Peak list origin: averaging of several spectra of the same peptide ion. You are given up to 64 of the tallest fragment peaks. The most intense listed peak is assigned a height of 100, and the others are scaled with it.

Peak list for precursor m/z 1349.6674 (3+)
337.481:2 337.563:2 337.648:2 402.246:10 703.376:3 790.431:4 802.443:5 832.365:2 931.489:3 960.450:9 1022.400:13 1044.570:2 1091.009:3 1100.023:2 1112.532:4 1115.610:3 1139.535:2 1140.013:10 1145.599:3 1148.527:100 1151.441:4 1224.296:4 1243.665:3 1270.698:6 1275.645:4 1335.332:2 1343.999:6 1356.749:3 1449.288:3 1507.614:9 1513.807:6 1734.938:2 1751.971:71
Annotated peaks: [(402.246, "y4"), (703.376, "y7"), (802.443, "y8"), (832.365, "b14++"), (931.489, "y9"), (1022.400, "b8"), (1044.570, "y10"), (1091.009, "b19++"), (1115.610, "y11"), (1140.013, "b20-NH3++"), (1148.527, "b20++"), (1151.441, "b9"), (1224.296, "y34+++"), (1243.665, "y12"), (1270.698, "y24++"), (1343.999, "precursor-NH3+++"), (1356.749, "y13"), (1507.614, "b13"), (1734.938, "y17-NH3"), (1751.971, "y17")]
Rank 1: NFDNMREDEGLADRATFVVDPQGIIQAIEVTAEGIGR (confidence 0.90)
Calculated monoisotopic mass: 4045.9804 Da | Taxon: Escherichia coli

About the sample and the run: Organism of origin: Escherichia coli. Fragmented using HCD.